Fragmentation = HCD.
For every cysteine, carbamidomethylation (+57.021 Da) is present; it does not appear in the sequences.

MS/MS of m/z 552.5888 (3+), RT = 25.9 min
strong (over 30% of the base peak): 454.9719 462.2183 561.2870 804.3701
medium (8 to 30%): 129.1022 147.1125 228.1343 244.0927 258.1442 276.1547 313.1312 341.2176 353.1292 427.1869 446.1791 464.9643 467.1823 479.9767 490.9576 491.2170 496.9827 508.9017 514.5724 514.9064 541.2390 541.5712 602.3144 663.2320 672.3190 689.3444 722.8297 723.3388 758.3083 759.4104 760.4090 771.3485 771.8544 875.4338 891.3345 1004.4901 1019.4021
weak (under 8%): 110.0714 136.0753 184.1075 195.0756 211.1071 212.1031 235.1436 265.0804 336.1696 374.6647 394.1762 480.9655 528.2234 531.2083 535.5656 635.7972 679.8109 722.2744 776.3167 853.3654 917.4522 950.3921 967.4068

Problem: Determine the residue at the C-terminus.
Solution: It is lysine (K).

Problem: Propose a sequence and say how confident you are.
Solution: NPSSHESLDQVGEEK
Est. probability: 99%

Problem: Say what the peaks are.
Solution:
mz,ion
462.2183,y4
561.2870,y5
804.3701,y7
276.1547,y2
672.3190,y6-NH3
689.3444,y6
514.9064,y14^3+ M+1
771.8544,y14^2+ M+1
258.1442,y2-H2O
129.1022,y1-H2O
244.0927,internal DQ
771.3485,y14^2+
1004.4901,y9
147.1125,y1
514.5724,y14^3+
722.8297,y13^2+
228.1343,internal QV
195.0756,b2-NH3
212.1031,b2
967.4068,b9
917.4522,y8
635.7972,y11^2+
394.1762,y7-NH3^2+
722.2744,b7-NH3
110.0714,immonium H
336.1696,y6-H2O^2+
184.1075,a2